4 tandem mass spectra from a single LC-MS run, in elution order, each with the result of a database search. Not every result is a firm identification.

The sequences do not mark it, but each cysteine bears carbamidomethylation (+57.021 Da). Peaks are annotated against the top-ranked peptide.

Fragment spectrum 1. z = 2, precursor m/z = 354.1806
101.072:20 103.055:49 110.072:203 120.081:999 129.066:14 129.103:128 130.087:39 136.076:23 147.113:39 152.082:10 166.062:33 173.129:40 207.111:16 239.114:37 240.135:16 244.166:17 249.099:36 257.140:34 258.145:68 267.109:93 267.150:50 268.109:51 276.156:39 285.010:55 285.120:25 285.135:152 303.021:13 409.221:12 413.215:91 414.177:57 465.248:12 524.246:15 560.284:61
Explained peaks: b3 +TVG = 258.15, b3-H2O = 240.14, a2 = 173.13
Peptide: TVGGSMR 55% or other 45%

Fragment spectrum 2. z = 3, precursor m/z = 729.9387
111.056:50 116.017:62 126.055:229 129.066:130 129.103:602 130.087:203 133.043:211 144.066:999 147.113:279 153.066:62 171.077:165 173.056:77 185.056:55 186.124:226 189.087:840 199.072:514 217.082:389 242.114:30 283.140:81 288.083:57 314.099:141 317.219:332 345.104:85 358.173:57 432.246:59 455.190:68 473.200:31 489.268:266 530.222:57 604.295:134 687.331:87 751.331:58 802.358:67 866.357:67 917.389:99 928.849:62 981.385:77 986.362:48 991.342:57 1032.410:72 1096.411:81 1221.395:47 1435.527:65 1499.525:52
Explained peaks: y1 +K = 147.11, y3 +GI = 317.22, y4 +D = 432.25, y5 +G = 489.27, y6 +D = 604.30, y7 +M[Oxidation] = 751.33, y8 +D = 866.36, y9 +D = 981.39, y10 +D = 1096.41, y14 = 1499.53, y18^2 = 928.85, y19^2 +D = 986.36, b2 +DT = 217.08, y1-H2O = 129.10, y1-NH3 = 130.09, y7-CH4SO = 687.33, y8-CH4SO = 802.36, y9-CH4SO = 917.39, y10-CH4SO = 1032.41, y14-CH4SO = 1435.53, b2-H2O = 199.07, b3-H2O = 314.10, a2 = 189.09, int(DG) = 173.06, int(GK) = 186.12, int(DGD) = 288.08, int(DGDG) = 345.10, int(GDGK) = 358.17, imm. C(cam) = 133.04
Peptide: DTDGDGKGDACDDDM[Oxidation]DGDGIK 99%
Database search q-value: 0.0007; Protein match: Thrombospondin-4 (THBS4, F7E0P3); Protein's organism: Equus caballus; Order not shown by the fragments: D1-T2, G4-K7, G8-C11, G19-I20

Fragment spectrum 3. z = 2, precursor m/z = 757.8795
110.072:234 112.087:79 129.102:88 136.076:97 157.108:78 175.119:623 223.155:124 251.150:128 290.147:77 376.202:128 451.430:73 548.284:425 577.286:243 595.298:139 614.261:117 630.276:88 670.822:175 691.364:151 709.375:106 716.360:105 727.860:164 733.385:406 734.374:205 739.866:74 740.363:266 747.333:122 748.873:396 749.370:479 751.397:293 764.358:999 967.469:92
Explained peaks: y1 +R = 175.12, y2 +D = 290.15, y6 = 751.40, y6^2 = 376.20, y8 +TD = 967.47, b4 = 548.28, b6 +TD = 764.36, b11^2 = 670.82, y1-H2O = 157.11, y6-H2O = 733.39, y6-NH3 = 734.37, b6-NH3 = 747.33, parent-H2O^2 = 748.87, parent-NH3^2 = 749.37, int(PAHRD) = 577.29, imm. H = 110.07, imm. R-NH3 = 112.09, imm. Y = 136.08
Peptide: RYIDTDPAHRDR 90%
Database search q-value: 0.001; Order not shown by the fragments: R1-D4, T5-D6, P7-R10

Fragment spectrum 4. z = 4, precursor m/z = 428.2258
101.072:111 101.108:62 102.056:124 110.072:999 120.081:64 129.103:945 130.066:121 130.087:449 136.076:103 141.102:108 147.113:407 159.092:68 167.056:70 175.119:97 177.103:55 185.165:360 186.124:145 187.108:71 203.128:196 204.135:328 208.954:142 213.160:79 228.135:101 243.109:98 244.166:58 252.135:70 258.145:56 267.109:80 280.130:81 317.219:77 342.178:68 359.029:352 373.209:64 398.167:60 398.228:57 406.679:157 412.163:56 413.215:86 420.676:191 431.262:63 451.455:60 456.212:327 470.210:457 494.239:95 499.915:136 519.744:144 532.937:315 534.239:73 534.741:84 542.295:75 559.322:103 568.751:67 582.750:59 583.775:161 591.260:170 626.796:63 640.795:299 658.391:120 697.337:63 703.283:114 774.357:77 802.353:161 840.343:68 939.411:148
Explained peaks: y1 +K = 147.11, y2 +G = 204.14, y3 +L = 317.22, y4 +N = 431.26, y5 +Q = 559.32, y6 +V = 658.39, y7^2 +H = 398.23, y12^3 = 499.92, y13^3 +V = 532.94, b2 +IV = 213.16, b11^2 = 697.34, y1-H2O = 129.10, y1-NH3 = 130.09, y2-H2O = 186.12, y2-NH3 = 187.11, y5-NH3 = 542.30, a2 = 185.17, int(VQN) = 342.18, int(QNLG) = 413.22, int(EHVQ) = 494.24, imm. Q = 101.07, imm. K = 101.11, imm. E = 102.06, imm. H = 110.07
Peptide: IVQRECEHVQNLGK 99%
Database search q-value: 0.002; Protein match: Afamin (AFM, F7B3I5); Protein's organism: Equus caballus; Order not shown by the fragments: Q3-E7

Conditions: Species sampled: Equus caballus. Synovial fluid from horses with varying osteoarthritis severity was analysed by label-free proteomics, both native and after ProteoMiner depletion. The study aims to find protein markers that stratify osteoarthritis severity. Recorded for this sample: material: synovial fluid; extract: ProteoMiner depleted. Digestion enzyme: trypsin. MS instrument: Q Exactive.